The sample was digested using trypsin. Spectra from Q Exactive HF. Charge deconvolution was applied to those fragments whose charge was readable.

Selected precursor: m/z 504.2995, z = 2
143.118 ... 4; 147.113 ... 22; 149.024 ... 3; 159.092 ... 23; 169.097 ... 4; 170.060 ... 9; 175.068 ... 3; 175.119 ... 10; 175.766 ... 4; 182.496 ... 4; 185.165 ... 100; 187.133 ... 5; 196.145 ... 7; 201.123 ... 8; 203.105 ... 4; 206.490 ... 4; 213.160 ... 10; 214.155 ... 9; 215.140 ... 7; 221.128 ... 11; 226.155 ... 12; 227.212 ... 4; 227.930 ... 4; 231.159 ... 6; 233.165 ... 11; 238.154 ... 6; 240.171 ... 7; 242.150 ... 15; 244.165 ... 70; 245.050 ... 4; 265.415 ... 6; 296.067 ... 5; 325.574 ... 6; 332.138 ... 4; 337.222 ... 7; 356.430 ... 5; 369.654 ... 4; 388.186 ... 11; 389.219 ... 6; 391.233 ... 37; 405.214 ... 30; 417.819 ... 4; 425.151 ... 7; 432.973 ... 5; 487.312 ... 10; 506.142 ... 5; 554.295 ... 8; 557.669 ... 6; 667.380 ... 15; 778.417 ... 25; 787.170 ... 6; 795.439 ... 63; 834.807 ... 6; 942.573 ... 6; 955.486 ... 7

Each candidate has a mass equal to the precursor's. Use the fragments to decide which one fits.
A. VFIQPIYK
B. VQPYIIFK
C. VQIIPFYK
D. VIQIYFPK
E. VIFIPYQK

VIQIYFPK, choice D. Series b and y, matched ions: 1 for A, 1 for B, 3 for C, 7 for D and 3 for E.

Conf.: almost certain, 99%
Interpreted peaks:
m/z 147.113: y1
m/z 244.165: y2
m/z 391.233: y3
m/z 554.295: y4
m/z 667.380: y5
m/z 795.439: y6
m/z 213.160: b2
m/z 226.155: y2-H2O
m/z 778.417: y6-NH3
m/z 185.165: a2
m/z 214.155: int. IQ-CO
m/z 242.150: int. IQ
m/z 405.214: int. QIY